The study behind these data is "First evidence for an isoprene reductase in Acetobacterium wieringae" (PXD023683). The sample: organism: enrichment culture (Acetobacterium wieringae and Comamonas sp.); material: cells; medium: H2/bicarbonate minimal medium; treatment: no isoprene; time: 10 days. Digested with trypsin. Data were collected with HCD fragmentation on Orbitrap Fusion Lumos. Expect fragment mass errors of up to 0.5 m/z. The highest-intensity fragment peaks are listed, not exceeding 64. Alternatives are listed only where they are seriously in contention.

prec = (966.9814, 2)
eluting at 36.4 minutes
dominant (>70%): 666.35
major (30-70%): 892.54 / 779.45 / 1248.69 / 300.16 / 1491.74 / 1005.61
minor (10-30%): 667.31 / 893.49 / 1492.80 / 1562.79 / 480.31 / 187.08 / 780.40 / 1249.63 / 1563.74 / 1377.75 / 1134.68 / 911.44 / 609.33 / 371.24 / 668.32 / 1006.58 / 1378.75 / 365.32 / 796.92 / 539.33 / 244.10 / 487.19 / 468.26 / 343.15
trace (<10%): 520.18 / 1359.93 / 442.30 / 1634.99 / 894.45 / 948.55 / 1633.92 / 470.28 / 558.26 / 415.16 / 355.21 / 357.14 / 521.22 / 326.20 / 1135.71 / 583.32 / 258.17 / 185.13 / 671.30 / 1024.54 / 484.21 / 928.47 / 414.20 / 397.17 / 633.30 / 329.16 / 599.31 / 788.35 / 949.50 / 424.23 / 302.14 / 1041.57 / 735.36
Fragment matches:
| m/z | ion |
|---|---|
| 187.08 | b(2) |
| 300.16 | b(3) |
| 343.15 | a(4) |
| 365.32 | y(3) |
| 371.24 | b(4) |
| 414.20 | a(5) |
| 424.23 | b(5)-H2O |
| 442.30 | b(5) |
| 480.31 | y(4) |
| 539.33 | b(6)-NH3 |
| 609.33 | y(5) |
| 666.35 | y(6) |
| 779.45 | y(7) |
| 780.40 | y(7) iso1 |
| 892.54 | y(8) |
| 893.49 | y(8) iso1 |
| 911.44 | b(9)-NH3 |
| 928.47 | b(9) |
| 1005.61 | y(9) |
| 1006.58 | y(9) iso1 |
| 1024.54 | b(10)-NH3 |
| 1041.57 | b(10) |
| 1134.68 | y(10) |
| 1135.71 | y(10) iso1 |
| 1248.69 | y(11) |
| 1249.63 | y(11) iso1 |
| 1377.75 | y(12) |
| 1378.75 | y(12) iso1 |
| 1491.74 | y(13) |
| 1492.80 | y(13) iso1 |
| 1562.79 | y(14) |
| 1563.74 | y(14) iso1 |
| 1633.92 | y(15) |
| 1634.99 | y(15) iso1 |
Top hit: GELAANENEIIIGEDFAK (prob. 0.99)
Mods: none
Formula: C84H133N21O31
Monoisotopic mass: 1931.9476 Da
Precursor error: +0.3 ppm
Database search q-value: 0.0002